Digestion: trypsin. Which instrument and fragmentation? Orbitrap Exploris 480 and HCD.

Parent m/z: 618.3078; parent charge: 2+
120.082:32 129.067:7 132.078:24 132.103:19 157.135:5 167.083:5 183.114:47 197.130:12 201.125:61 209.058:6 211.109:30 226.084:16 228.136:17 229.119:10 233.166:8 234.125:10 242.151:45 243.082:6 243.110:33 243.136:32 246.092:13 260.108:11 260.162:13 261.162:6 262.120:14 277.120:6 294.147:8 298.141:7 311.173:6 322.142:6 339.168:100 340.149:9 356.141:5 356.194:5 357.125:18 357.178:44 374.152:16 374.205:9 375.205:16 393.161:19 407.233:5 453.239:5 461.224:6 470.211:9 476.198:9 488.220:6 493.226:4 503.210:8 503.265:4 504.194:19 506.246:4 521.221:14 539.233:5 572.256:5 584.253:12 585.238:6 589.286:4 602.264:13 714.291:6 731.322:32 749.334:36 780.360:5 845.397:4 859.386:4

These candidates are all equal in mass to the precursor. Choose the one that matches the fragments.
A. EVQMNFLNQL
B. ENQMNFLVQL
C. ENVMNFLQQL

Candidate A: EVQMNFLNQL. For the b and y ions, the match counts are 8 for A, 2 for B and 2 for C.

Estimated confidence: near certain
Fragment assignments:
132.103 y1
260.162 y2
374.205 y3
229.119 b2
357.178 b3
488.220 b4
602.264 b5
749.334 b6
242.151 y2-18
243.136 y2-17
356.194 y3-18
211.109 b2-18
339.168 b3-18
340.149 b3-17
470.211 b4-18
584.253 b5-18
585.238 b5-17
731.322 b6-18
845.397 b7-17
201.125 a2
228.136 internal VQ
233.166 internal FL-28
234.125 internal NF-28
243.110 internal NQ
246.092 internal MN
260.108 internal QM
261.162 internal FL
262.120 internal NF
374.152 internal QMN
375.205 internal NFL
393.161 internal MNF
503.265 internal FLNQ
506.246 internal MNFL
521.221 internal QMNF
120.082 immonium F